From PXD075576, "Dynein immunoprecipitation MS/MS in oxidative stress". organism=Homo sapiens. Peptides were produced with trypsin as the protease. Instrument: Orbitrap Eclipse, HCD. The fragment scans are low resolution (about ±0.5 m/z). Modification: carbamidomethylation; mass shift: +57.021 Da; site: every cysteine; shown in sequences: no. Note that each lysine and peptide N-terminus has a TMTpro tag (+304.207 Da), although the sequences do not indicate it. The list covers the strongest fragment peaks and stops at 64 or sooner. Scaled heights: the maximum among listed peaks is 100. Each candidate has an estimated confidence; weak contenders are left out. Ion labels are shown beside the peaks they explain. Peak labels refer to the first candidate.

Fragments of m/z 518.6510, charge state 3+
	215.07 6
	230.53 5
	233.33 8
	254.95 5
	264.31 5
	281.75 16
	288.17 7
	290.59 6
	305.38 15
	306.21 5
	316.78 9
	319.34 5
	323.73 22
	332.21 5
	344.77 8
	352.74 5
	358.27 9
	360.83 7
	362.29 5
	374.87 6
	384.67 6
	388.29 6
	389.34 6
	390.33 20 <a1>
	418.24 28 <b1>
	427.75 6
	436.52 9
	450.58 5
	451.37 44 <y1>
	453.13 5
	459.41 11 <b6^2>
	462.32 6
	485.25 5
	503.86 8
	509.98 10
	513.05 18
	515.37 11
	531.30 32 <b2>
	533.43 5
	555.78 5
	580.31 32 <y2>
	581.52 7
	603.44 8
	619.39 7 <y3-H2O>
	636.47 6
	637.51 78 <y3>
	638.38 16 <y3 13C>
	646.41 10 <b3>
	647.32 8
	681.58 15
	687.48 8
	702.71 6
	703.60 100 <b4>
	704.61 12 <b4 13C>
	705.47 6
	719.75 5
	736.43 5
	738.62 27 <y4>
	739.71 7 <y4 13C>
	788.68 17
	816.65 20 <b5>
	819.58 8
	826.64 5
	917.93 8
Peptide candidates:
  IIDGLTGEK | very strong, 99%
Molecular formula: C57[13C]14H122N12[15N]4O21
Precursor mass error: -0.6 ppm
Intensity explained: 54%
Bond coverage: 8 of 8
From protein: von Willebrand factor A domain-containing protein 8 (VWA8, A3KMH1)
Location: 1684-1692
Residues whose order the peaks leave open: none